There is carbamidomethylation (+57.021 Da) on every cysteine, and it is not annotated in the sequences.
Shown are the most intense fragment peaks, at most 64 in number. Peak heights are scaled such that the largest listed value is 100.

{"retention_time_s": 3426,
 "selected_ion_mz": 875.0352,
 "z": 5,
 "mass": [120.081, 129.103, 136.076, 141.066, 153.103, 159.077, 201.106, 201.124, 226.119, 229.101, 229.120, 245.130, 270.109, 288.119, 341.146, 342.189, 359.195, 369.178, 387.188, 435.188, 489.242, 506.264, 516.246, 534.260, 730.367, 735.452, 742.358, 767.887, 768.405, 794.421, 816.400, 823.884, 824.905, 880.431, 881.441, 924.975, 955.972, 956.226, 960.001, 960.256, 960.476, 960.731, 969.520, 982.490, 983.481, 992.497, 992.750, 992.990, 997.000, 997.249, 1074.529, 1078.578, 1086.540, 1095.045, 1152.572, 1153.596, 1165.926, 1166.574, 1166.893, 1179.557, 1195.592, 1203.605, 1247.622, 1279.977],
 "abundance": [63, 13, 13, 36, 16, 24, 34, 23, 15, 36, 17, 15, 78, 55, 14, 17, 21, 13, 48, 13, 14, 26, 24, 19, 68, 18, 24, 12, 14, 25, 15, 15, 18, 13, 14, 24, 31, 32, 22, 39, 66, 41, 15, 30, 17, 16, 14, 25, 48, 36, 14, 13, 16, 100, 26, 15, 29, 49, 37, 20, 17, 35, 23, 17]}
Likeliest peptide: GTEVFPMLGSVLRDPSFFSNPQDFNPQHFLDDKGQFKK isolated at M+1, 90%
Elemental formula: C200H293N51O58S
Calculated mass: 4369.1266 Da
Explained intensity: 52%
Bond coverage: 11 of 37
Residues the ladder does not order: G1-T2, P6-M7, L8-F18, S19-N20, P21-Q22, F24-N25, P26-D32, K33-K38
Ions assigned:
ion	m/z
y18++	1095.045
b3-H2O	270.109
y18+++	730.367
imm F	120.081
b3	288.119
b4	387.188
b2-H2O	141.066
int. PM	229.101
y31+++	1203.605
int. PM-CO	201.106
y16++	982.490
a5	506.264
y13++	794.421
b5-H2O	516.246
y15++	924.975
b2	159.077
int. EV-CO	201.124
a4	359.195
b5	534.260
y6	735.452
y20++	1195.592
int. EV	229.120
y18-NH3++	1086.540
int. PQ	226.119
int. FP	245.130
int. PQD	341.146
y1-H2O	129.103
b4-H2O	369.178

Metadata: The sample material stems from Homo sapiens. Digestion was done with trypsin. Precursors were fragmented using HCD.